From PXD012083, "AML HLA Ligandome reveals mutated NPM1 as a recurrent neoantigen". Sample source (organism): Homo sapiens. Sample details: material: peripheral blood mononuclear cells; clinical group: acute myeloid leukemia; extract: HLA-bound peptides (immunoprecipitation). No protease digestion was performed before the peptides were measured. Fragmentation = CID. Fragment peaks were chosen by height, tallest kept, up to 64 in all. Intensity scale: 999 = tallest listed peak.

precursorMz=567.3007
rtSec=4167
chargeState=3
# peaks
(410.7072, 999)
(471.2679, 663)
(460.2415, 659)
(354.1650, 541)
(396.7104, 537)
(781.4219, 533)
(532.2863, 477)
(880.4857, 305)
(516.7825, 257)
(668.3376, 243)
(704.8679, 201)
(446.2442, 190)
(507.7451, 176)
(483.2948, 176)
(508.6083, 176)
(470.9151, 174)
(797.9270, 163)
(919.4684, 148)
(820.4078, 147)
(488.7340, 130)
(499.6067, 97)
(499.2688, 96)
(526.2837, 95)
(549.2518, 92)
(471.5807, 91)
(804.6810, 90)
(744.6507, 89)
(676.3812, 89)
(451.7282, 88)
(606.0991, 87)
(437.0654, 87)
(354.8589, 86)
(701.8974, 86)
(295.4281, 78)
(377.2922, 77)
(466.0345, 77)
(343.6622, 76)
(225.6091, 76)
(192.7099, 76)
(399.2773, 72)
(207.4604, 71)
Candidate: SRPHDNIVISPHGIAS, highly likely, 90%
Modified residues: none; Elemental formula: C73H118N24O23; Intensity explained: 47%; From protein: Glia-derived nexin (SERPINE2, P07093); Species: Homo sapiens; Precursor neutral mass: 1698.880 Da; Order taken from the database: S1-N6, S10-A15
What each peak is:
* 354.17 = b6^2
* 410.71 = b7^2
* 451.73 = b8-NH3^2
* 460.24 = b8^2
* 516.78 = b9^2
* 668.34 = y7
* 781.42 = y8
* 797.93 = b15^2
* 820.41 = b7
* 880.49 = y9
* 919.47 = b8